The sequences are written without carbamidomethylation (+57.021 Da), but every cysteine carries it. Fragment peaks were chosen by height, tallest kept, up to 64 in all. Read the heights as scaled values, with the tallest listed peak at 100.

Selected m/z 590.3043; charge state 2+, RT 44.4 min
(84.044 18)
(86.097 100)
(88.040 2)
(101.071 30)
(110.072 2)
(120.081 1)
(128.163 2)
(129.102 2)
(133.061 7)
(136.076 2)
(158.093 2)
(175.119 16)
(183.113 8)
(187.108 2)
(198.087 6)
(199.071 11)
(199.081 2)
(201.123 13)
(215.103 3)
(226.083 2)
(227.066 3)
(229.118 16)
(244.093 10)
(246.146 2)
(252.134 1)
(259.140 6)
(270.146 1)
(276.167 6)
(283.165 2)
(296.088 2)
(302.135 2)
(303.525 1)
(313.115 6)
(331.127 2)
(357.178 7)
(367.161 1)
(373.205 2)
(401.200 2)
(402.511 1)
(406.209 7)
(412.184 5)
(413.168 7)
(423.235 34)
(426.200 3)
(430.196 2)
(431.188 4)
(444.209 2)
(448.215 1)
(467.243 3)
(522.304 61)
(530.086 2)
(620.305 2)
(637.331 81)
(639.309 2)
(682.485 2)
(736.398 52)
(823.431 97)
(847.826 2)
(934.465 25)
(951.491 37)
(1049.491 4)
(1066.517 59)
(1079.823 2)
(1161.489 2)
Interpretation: IDQSVDVFTR
Confidence: 0.99
Share of listed intensity explained: 89%
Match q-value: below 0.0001
Neutral mass: 1178.594 Da
Ions assigned: 84.044 -> Q-NH3 immonium | 86.097 -> L/I immonium | 88.040 -> D immonium | 101.071 -> Q immonium | 120.081 -> F immonium | 158.093 -> y1-NH3 | 175.119 -> y1 | 187.108 -> int(SV) | 201.123 -> a2 | 215.103 -> int(VD) | 229.118 -> b2 | 244.093 -> int(DQ) | 259.140 -> y2-NH3 | 276.167 -> y2 | 302.135 -> int(SVD) | 313.115 -> int(DQS-H2O) | 331.127 -> int(DQS) | 357.178 -> b3 | 406.209 -> y3-NH3 | 423.235 -> y3 | 426.200 -> b4-H2O | 430.196 -> int(DQSV) | 444.209 -> b4 | 467.243 -> y8-H2O++ | 522.304 -> y4 | 620.305 -> y5-NH3 | 637.331 -> y5 | 736.398 -> y6 | 823.431 -> y7 | 934.465 -> y8-NH3 | 951.491 -> y8 | 1049.491 -> y9-NH3 | 1066.517 -> y9

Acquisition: The analysed material came from Schistosoma mansoni. Sample details: material: esophageal fragment; time: adult, 45 days after mouse infection. Peptides were generated by digestion with trypsin.